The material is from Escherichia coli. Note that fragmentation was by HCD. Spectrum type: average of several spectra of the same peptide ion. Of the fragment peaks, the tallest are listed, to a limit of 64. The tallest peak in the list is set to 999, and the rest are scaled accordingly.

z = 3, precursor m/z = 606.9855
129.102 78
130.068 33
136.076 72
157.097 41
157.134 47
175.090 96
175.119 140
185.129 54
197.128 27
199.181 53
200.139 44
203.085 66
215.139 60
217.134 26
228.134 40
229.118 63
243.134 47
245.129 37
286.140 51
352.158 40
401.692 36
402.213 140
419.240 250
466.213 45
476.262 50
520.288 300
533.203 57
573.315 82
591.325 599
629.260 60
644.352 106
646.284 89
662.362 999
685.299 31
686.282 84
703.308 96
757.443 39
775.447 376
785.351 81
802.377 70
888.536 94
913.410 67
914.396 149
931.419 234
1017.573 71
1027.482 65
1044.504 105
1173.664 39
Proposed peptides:
1. MATDNIGVELLAATPFR, 0.99
Mods: none
Chemical formula: C80H131N21O25S
Bonds covered: 12 of 16
Protein: Outer membrane protein W (ompW, P0A915)
Peaks accounted for:
129.102 78 internal-GV-CO
130.068 33 none
136.076 72 none
157.097 41 internal-GV
157.134 47 internal-LA-CO
175.090 96 a2
175.119 140 y1
185.129 54 internal-LA
197.128 27 none
199.181 53 none
200.139 44 internal-NI-CO
203.085 66 b2
215.139 60 internal-EL-CO
217.134 26 internal-PF-CO
228.134 40 internal-NI
229.118 63 internal-VE
243.134 47 internal-EL
245.129 37 internal-PF
286.140 51 internal-GVE
352.158 40 none
401.692 36 none
402.213 140 y3-NH3
419.240 250 y3
466.213 45 none
476.262 50 none
520.288 300 y4
533.203 57 b5
573.315 82 y5-H2O
591.325 599 y5
629.260 60 b6-NH3
644.352 106 y6-H2O
646.284 89 b6
662.362 999 y6
685.299 31 b7-H2O
686.282 84 b7-NH3
703.308 96 b7
757.443 39 y7-H2O
775.447 376 y7
785.351 81 b8-NH3
802.377 70 b8
888.536 94 y8
913.410 67 b9-H2O
914.396 149 b9-NH3
931.419 234 b9
1017.573 71 y9
1027.482 65 b10-NH3
1044.504 105 b10
1173.664 39 y11